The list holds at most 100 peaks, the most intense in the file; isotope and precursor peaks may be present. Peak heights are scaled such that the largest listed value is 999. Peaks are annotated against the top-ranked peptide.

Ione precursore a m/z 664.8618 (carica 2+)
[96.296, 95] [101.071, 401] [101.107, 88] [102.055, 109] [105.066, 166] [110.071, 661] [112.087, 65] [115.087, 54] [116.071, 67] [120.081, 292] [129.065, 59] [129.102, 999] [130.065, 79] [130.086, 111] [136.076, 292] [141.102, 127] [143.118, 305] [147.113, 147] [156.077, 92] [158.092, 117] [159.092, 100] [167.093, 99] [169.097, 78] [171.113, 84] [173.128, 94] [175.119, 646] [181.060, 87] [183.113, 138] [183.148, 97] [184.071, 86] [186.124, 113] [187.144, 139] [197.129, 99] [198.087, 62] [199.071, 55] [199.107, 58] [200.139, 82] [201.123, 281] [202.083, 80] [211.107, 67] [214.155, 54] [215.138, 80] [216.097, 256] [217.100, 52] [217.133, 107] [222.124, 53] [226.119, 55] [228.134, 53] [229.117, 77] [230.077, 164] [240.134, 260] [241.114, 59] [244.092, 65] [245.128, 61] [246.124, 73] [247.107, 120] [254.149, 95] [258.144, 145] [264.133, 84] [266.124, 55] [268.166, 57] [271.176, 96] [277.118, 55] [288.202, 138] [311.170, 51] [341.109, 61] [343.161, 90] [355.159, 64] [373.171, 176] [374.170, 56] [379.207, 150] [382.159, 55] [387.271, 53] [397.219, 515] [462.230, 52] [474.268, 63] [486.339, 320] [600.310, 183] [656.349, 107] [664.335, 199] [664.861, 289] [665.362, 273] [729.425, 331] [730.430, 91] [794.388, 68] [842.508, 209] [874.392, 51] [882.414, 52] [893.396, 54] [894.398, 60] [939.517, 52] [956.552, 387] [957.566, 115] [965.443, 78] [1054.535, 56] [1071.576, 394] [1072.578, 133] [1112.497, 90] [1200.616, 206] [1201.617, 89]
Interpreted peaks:
175.119,y1 +R
288.202,y2 +L
387.271,y3 +V
486.339,y4 +V
729.425,y7 +GAD
842.508,y8 +L
956.552,y9 +N
1071.576,y10 +N(deam)
1200.616,y11 +E
258.144,b2 +KE
373.171,b3 +N(deam)
158.092,y1-NH3
271.176,y2-NH3
939.517,y9-NH3
240.134,b2-H2O
355.159,b3-H2O
101.107,a1
656.349,precursor-NH3 2+
664.861,precursor 2+
244.092,int(GAD)
343.161,int(N(deam)NL)
102.055,imm(E)
112.087,imm(R-NH3)
665.362,precursor 2+ isotope
730.430,y7 isotope
1072.578,y10 isotope
1201.617,y11 isotope
Best hit: KEN(deam)NLGADVVLR
Assignment confidence: 99%
Runners-up: -
Elemental formula: C56H97N17O20
Theoretical neutral mass: 1327.7096 Da
Error: -0.4 ppm
Share of listed intensity explained: 35%
Protein match: Valine--tRNA ligase (valS, P07118)
Location: 456-467
Organism: Escherichia coli
Precursor neutral mass: 1327.709 Da
Residues the ladder does not order: G6-D8

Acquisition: The sample material stems from Escherichia coli. Protease: trypsin. The instrument was Q Exactive, and the fragmentation method was HCD.